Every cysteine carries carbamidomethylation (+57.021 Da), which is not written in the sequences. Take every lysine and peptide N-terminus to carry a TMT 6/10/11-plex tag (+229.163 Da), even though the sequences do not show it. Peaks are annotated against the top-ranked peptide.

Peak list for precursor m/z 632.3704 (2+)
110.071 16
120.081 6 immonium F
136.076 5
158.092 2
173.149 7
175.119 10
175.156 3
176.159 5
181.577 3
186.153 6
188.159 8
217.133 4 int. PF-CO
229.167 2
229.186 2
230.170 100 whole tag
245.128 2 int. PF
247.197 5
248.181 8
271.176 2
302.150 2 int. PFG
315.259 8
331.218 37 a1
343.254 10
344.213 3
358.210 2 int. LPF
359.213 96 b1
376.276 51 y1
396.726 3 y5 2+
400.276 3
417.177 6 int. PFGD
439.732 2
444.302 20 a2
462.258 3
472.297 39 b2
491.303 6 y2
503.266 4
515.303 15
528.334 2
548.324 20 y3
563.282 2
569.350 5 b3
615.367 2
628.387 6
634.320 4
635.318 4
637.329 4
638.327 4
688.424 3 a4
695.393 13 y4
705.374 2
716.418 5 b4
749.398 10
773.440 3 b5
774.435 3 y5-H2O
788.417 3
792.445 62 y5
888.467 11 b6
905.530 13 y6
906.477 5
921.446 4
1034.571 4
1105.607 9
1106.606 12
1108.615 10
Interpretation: ELPFGDK
Posterior probability: 99%
PTMs: only the fixed ones | Error: -1.1 ppm | Matched intensity: 70% | Bond coverage: 6 of 6 | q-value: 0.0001 | Protein match: Cold shock domain-containing protein E1 (Csde1, Q91W50) | Residues: 296-302 | Taxon: Mus musculus | Stretches of unproven order: none

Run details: Sampled organism(s): Mus musculus. Recorded for this sample: strain: C57BL/6J background; material: hippocampus; time: postnatal day 20; extract: total proteome (phospho-enrichment flow-through), high-pH reversed-phase fraction; tmt mix: 5 control and 5 Ndr1/2 double knockout hippocampi; fraction: high-pH fraction 4. Peptides were generated by digestion with trypsin. Mass spectrometer: Orbitrap Eclipse. Fragmentation method: HCD.